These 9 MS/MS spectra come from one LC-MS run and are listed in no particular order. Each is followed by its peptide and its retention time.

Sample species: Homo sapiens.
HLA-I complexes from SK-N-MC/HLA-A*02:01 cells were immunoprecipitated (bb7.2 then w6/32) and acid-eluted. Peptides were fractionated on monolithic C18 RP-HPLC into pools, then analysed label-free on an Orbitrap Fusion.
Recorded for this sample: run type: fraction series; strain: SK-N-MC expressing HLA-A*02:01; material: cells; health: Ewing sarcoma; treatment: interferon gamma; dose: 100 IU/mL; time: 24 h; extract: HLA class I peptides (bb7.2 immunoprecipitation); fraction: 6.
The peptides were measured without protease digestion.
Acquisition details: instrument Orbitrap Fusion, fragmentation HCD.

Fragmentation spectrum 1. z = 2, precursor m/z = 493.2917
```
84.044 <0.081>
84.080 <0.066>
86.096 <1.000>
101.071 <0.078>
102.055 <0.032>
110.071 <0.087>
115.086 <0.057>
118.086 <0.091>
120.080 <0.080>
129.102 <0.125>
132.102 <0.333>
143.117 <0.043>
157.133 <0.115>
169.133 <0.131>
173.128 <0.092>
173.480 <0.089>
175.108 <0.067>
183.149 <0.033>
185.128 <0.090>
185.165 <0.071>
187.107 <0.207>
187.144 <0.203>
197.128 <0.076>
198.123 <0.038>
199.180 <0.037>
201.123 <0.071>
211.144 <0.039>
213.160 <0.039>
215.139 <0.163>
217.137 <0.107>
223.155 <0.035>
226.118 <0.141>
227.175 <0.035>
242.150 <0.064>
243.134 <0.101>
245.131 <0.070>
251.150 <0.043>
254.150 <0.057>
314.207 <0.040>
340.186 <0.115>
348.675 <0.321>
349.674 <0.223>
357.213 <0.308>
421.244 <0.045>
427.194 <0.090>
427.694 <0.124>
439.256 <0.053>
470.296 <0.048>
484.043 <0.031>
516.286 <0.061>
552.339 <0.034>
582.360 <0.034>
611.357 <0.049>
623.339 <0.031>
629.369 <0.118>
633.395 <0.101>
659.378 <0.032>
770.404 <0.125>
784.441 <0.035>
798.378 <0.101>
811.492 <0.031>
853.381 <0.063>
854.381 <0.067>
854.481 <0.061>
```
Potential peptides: {"LMASLLPQL": "firm"}
Peak identities: immonium L/I = 86.096; y1 = 132.102; y3 = 357.213; b6 = 629.369; y3-NH3 = 340.186; a2 = 217.137; y2-NH3 = 243.134; immonium Q-NH3 = 84.044; immonium Q = 101.071; b2 = 245.131; y2-H2O = 242.150; b5 = 516.286; b8 = 854.481; b6-H2O = 611.357; y4 = 470.296; internal-SLL = 314.207
tR = 105.0 min

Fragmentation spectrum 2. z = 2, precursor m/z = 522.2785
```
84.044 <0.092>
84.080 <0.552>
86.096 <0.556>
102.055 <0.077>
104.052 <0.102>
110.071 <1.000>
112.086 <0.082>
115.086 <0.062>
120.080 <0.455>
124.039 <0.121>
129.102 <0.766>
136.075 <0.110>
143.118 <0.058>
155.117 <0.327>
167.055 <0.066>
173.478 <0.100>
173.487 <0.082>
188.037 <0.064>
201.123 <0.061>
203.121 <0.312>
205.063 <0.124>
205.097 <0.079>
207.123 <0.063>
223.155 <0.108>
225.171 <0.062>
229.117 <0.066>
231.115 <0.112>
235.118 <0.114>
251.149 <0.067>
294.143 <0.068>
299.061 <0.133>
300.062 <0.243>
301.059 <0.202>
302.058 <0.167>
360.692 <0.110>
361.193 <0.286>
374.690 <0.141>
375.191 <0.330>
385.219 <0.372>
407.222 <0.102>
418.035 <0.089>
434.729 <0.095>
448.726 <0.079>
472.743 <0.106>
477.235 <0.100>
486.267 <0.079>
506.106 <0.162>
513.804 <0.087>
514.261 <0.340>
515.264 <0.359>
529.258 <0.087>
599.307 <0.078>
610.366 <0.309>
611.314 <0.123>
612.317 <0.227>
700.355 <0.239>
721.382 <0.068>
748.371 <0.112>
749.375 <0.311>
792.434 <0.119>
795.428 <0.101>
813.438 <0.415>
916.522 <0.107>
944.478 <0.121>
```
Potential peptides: {"VMLTGRHMV": "firm"}
Peak identities: immonium H = 110.071; immonium L/I = 86.096; y7 = 813.438; a2 = 203.121; y6 = 700.355; y8 = 944.478; b2 = 231.115; y8²⁺ = 472.743; immonium M = 104.052; y7²⁺ = 407.222; b7 = 795.428; immonium R-NH3 = 112.086; y5 = 599.307
Looks chimeric with: RLDEPHFGA (2+), giving y3 = 294.143; b3 = 385.219; b4 = 514.261; b5 = 611.314; b6 = 748.371
tR = 40.2 min

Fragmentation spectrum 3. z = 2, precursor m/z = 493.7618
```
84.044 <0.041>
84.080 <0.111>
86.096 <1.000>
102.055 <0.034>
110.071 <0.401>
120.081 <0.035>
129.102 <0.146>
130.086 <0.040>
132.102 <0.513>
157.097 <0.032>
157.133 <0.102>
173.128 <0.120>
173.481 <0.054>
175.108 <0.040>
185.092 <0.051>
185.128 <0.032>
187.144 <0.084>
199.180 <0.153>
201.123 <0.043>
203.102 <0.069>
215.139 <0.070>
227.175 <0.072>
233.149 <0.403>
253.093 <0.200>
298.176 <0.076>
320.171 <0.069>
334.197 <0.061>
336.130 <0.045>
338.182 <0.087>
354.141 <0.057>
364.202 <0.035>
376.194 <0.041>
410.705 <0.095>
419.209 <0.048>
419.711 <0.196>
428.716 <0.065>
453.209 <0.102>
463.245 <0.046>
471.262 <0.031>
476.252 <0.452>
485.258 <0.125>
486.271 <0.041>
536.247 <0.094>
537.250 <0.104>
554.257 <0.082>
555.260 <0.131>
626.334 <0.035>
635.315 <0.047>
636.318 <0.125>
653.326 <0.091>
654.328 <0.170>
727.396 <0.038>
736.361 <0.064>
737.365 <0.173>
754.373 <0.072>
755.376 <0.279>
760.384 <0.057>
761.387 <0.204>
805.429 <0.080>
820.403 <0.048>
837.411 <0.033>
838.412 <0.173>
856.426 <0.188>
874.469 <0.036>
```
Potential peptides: {"SLHDTVTTL": "firm"}
Peak identities: immonium L/I = 86.096; y1 = 132.102; y2 = 233.149; immonium H = 110.071; internal-HD = 253.093; a2 = 173.128; b4 = 453.209; b5-H2O = 536.247; b6 = 653.326; b3 = 338.182; b5 = 554.257; b7 = 754.373; y2-H2O = 215.139; b3-H2O = 320.171; internal-TT = 203.102; b7-H2O = 736.361; y3 = 334.197; internal-HDT = 354.141; internal-TT-H2O = 185.092; b8-H2O²⁺ = 419.209; b6-H2O = 635.315; internal-HDT-H2O = 336.130; b2 = 201.123; internal-TT-CO = 175.108; b8-H2O = 837.411
tR = 48.1 min

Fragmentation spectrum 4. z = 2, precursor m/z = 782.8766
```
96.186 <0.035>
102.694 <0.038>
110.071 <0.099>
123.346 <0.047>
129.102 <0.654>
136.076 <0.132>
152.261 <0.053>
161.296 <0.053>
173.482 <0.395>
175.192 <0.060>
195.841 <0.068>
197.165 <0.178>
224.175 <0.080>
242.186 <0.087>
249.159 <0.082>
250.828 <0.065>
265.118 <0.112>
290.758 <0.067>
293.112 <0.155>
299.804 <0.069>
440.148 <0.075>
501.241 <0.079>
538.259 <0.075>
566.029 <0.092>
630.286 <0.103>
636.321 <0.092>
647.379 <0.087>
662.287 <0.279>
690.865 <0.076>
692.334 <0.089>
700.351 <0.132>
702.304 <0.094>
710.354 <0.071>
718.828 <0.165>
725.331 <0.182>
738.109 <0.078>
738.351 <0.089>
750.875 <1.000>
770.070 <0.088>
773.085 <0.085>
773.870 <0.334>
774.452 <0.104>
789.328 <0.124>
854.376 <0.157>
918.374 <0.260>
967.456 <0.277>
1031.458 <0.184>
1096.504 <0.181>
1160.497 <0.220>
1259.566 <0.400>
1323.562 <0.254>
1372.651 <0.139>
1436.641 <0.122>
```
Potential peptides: {"KLYELESHRDQM(ox)": "firm"}
Peak identities: parent-CH4SO²⁺ = 750.875; y10-CH4SO = 1259.566; parent-H2O²⁺ = 773.870; y10²⁺ = 662.287; y8-CH4SO = 967.456; y7 = 918.374; y10 = 1323.562; y9 = 1160.497; y8 = 1031.458; y6-CH4SO = 725.331; y9-CH4SO = 1096.504; y11²⁺ = 718.828; y7-CH4SO = 854.376; y11-CH4SO = 1372.651; immonium Y = 136.076; b11²⁺ = 700.351; y6 = 789.328; y11 = 1436.641; y10-CH4SO²⁺ = 630.286; immonium H = 110.071; y5 = 702.304; b10²⁺ = 636.321; b2 = 242.186; b5 = 647.379; b2-H2O = 224.175; y4-CH4SO = 501.241
tR = 28.9 min

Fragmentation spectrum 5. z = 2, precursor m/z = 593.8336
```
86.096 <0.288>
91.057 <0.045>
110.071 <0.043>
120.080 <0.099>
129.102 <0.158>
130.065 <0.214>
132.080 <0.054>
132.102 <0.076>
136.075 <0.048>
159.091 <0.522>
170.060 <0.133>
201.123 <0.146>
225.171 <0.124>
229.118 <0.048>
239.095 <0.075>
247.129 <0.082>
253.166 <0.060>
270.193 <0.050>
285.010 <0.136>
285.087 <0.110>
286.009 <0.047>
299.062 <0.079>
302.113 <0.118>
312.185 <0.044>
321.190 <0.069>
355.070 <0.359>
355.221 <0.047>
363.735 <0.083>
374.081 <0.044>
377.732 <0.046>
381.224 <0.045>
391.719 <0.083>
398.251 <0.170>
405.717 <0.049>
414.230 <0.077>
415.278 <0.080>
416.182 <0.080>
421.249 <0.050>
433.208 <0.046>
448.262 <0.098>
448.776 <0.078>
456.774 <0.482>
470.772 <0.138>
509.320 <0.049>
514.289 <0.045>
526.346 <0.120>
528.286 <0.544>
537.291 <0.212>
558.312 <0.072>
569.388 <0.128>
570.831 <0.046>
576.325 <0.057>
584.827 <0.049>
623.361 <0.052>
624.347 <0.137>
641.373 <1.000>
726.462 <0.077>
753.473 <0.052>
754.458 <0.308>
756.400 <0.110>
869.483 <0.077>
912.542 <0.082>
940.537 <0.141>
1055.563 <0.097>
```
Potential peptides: {"RLQKDIWDI": "firm"}
Peak identities: b5 = 641.373; b8²⁺ = 528.286; immonium W = 159.091; b6 = 754.458; immonium L/I = 86.096; b3 = 398.251; b7 = 940.537; b7²⁺ = 470.772; b5-NH3 = 624.347; b4 = 526.346; internal-WD = 302.113; b8 = 1055.563; a7 = 912.542; y2 = 247.129; a6 = 726.462; y1 = 132.102; b5²⁺ = 321.190; b2-NH3 = 253.166; b5-H2O = 623.361; b2 = 270.193; b4-NH3 = 509.320; parent-H2O²⁺ = 584.827; y2-H2O = 229.118; b6²⁺ = 377.732; y3 = 433.208; b3-NH3 = 381.224; b5-H2O²⁺ = 312.185
tR = 63.8 min

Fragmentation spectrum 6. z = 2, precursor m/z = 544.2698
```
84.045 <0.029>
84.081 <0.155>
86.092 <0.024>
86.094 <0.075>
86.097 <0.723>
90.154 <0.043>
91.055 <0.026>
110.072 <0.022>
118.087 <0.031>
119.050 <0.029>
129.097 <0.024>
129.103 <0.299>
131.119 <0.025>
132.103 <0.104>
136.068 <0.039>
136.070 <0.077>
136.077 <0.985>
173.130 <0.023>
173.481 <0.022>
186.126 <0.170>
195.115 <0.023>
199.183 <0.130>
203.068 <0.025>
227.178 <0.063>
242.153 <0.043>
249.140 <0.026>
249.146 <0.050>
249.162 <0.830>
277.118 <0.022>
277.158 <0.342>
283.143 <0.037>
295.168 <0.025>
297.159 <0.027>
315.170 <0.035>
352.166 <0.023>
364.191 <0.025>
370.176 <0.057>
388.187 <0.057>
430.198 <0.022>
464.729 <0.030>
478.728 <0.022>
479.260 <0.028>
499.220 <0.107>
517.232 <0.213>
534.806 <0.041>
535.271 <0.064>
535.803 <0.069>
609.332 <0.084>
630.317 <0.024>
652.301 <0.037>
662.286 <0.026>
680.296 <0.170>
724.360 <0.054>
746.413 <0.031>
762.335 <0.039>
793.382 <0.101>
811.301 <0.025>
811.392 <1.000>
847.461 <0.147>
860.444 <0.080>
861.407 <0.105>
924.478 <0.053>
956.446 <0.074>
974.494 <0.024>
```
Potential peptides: {"YISDGKEYL": "firm"}
Peak identities: y7 = 811.392; immonium Y = 136.077; a2 = 249.162; immonium L/I = 86.097; b2 = 277.158; internal-GK = 186.126; immonium K-NH3 = 84.081; y1 = 132.103; b7 = 793.382; y5 = 609.332; b8 = 956.446; parent-H2O²⁺ = 535.271; b7-H2O²⁺ = 388.187; y6 = 724.360; y8 = 924.478; internal-GKE = 315.170; immonium E-H2O = 84.045; internal-GKE-H2O = 297.159; internal-SD = 203.068; b3 = 364.191; y2 = 295.168; internal-DGKE = 430.198; b8²⁺ = 478.728
tR = 48.7 min

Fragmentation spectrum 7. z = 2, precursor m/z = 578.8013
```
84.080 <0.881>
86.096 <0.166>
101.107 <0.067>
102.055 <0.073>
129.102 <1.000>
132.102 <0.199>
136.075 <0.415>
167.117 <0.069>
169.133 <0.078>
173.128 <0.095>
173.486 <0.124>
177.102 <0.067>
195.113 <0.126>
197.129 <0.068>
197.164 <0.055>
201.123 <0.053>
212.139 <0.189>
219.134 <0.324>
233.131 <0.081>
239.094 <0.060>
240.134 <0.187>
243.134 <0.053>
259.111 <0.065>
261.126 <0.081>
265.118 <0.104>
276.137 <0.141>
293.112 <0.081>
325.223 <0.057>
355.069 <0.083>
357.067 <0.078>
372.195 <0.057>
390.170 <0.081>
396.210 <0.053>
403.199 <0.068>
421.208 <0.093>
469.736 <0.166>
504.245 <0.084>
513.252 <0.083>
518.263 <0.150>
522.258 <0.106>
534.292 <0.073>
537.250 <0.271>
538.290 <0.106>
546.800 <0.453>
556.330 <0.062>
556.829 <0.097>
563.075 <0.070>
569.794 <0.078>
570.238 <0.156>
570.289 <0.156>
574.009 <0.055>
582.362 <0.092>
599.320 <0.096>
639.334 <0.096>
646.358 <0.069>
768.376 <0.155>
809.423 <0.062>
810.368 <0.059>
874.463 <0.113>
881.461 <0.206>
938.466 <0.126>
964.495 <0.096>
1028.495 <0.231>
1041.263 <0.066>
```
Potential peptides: {"KM(ox)IEKYESL": "firm"}
Peak identities: immonium K-NH3 = 84.080; parent-CH4SO²⁺ = 546.800; immonium Y = 136.075; y2 = 219.134; y8 = 1028.495; y7 = 881.461; y1 = 132.102; b2-CH4SO = 212.139; immonium L/I = 86.096; b7²⁺ = 469.736; parent-NH3²⁺ = 570.289; y6 = 768.376; b4 = 518.263; b2 = 276.137; b7 = 938.466; b7-CH4SO = 874.463; y5 = 639.334; y8-CH4SO = 964.495; internal-EKY = 421.208; b5-CH4SO = 582.362; b8-H2O²⁺ = 504.245; b8²⁺ = 513.252; internal-M(ox)IE = 390.170; parent-H2O²⁺ = 569.794; immonium E = 102.055; internal-IEKY = 534.292; b5 = 646.358; internal-EKY-H2O = 403.199; a1 = 101.107; b2-NH3 = 259.111; b6 = 809.423; b3-CH4SO = 325.223; b3-NH3 = 372.195; b6-H2O²⁺ = 396.210; y2-H2O = 201.123
tR = 31.5 min

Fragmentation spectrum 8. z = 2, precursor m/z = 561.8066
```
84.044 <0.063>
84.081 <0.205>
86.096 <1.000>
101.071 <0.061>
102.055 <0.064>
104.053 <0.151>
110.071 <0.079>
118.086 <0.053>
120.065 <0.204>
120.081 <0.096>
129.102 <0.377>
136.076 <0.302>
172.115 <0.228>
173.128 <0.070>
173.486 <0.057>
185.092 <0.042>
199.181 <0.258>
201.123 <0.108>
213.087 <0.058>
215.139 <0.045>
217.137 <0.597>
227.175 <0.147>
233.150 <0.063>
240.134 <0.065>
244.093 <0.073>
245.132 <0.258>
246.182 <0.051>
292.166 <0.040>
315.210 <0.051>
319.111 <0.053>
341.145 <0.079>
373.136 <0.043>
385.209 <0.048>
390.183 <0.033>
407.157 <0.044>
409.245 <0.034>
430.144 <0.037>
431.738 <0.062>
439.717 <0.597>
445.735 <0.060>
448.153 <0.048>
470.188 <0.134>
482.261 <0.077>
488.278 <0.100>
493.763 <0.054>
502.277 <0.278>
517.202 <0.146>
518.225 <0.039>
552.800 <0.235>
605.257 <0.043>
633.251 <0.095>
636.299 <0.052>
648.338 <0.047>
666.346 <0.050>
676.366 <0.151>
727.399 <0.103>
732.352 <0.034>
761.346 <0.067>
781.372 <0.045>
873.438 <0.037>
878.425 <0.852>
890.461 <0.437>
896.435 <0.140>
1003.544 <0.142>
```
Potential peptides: {"LLEKENYLT": "good"}
Peak identities: immonium L/I = 86.096; y7-H2O = 878.425; y7-H2O²⁺ = 439.717; b7 = 890.461; immonium Y = 136.076; b8²⁺ = 502.277; a2 = 199.181; parent-H2O²⁺ = 552.800; immonium K-NH3 = 84.081; y1 = 120.065; b2 = 227.175; b8 = 1003.544; y7 = 896.435; b6 = 727.399; internal-EN = 244.093; y1-H2O = 102.055; y2 = 233.150; immonium E-H2O = 84.044; b7²⁺ = 445.735; b8-NH3²⁺ = 493.763; y2-H2O = 215.139; internal-ENY = 407.157; b7-NH3 = 873.438
tR = 49.9 min

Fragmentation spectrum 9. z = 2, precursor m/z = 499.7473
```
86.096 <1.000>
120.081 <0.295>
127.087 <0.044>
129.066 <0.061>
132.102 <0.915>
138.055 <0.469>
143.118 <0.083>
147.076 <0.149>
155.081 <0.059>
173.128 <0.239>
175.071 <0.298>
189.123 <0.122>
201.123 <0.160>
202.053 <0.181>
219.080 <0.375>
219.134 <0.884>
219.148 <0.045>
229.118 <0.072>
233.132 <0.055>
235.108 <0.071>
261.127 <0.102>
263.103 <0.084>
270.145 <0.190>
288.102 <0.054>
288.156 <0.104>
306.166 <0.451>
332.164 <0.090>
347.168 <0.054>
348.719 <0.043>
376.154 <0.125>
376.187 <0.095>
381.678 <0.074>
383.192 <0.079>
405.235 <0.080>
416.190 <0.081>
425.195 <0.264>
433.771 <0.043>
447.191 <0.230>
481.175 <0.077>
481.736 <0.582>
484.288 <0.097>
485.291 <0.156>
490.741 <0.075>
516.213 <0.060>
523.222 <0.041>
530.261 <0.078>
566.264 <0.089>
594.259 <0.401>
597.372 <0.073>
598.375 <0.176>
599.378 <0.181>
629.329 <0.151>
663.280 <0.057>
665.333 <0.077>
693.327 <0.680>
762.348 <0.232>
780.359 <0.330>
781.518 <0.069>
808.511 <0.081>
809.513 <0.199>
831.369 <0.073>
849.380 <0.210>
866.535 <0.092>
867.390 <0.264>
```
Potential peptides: {"AM(ox)LDFVSSL": "firm"}
Peak identities: immonium L/I = 86.096; y1 = 132.102; y2 = 219.134; b6 = 693.327; y3 = 306.166; b5 = 594.259; b2 = 219.080; b7 = 780.359; internal-SS = 175.071; immonium F = 120.081; b8 = 867.390; b7-H2O = 762.348; b4 = 447.191; b8-H2O = 849.380; y2-H2O = 201.123; b6-CH4SO = 629.329; internal-SS-CO = 147.076; internal-M(ox)LD = 376.154; y3-H2O = 288.156; internal-M(ox)L = 261.127; internal-LDF = 376.187; b3 = 332.164; a5 = 566.264; internal-DF = 263.103; y4 = 405.235; b4-CH4SO = 383.192; b5-CH4SO = 530.261; a6 = 665.333; parent-H2O²⁺ = 490.741; internal-LD = 229.118; internal-DF-CO = 235.108; b2-CH4SO = 155.081; internal-M(ox)L-CO = 233.132; internal-M(ox)LDF = 523.222
tR = 91.4 min